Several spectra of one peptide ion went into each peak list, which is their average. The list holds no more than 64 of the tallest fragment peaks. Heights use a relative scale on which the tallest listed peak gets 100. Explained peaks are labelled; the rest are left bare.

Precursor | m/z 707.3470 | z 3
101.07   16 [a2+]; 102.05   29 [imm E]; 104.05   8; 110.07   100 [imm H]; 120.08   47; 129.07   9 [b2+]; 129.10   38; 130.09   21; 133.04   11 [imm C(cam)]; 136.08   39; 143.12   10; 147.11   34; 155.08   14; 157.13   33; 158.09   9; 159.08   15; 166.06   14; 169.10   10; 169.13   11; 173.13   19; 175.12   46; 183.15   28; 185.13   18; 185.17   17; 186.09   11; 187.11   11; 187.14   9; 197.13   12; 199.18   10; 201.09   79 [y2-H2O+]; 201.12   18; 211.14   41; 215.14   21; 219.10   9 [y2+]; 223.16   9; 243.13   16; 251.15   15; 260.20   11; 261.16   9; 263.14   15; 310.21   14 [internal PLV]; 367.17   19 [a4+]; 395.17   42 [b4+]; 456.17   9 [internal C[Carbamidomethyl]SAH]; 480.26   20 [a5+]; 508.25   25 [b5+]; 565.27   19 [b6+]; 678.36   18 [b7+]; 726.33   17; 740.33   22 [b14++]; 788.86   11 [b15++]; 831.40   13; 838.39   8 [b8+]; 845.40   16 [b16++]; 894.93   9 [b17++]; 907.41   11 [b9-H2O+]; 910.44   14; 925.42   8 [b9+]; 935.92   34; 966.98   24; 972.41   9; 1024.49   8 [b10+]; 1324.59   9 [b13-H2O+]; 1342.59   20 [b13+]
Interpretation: AGEHIGIC[Carbamidomethyl]SVC[Carbamidomethyl]SAHPLVIEA, probability 99%
PTMs: carbamidomethylation on C8 and carbamidomethylation on C11
Intensity explained: 42%
Protein: D-tagatose-1,6-bisphosphate aldolase subunit GatZ (gatZ, P0C8J8)
Protein positions: 10-29

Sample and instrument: Material from Escherichia coli was analysed. Fragmentation technique: HCD.